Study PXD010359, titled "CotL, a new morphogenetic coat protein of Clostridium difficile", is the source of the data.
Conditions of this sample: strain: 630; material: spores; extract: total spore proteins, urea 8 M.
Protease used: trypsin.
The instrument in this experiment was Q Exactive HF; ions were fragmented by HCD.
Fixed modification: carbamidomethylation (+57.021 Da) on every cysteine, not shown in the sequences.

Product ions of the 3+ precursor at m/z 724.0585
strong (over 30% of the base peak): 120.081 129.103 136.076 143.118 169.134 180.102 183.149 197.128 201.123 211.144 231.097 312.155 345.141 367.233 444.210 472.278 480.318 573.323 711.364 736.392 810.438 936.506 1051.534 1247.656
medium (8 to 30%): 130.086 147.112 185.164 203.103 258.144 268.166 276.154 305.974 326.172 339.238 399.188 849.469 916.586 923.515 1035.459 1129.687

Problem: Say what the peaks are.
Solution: y(1) +K (147.112), y(2) +E (276.154), y(4) +PV (472.278), y(5) +T (573.323), y(6) +Y (736.392), y(7) +I (849.469), y(8) +S (936.506), y(9) +D (1051.534), y(11) +PV (1247.656), b(2) +TE (231.097), b(3) +N (345.141), b(4) +V (444.210), b(7) +PIG (711.364), b(8) +V (810.438), b(9) +L (923.515), y(1)-H2O (129.103), y(1)-NH3 (130.086), y(2)-H2O (258.144), a(2) (203.103), int(VP-CO) (169.134), int(PI-CO) (183.149), int(VP) (197.128), int(SI) (201.123), int(PI) (211.144), int(PIG) (268.166), int(PVD) (312.155), int(PVE) (326.172), int(VPIG) (367.233), int(PVDS) (399.188), int(PIGVL) (480.318), imm(Y) (136.076)

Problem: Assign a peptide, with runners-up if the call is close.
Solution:
* TENVPIGVLPVDSIYTPVEK (99%)

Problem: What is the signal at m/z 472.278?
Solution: Ion y(4) is the peak at m/z 472.278: the last 4 residues (PVEK), charge 1+.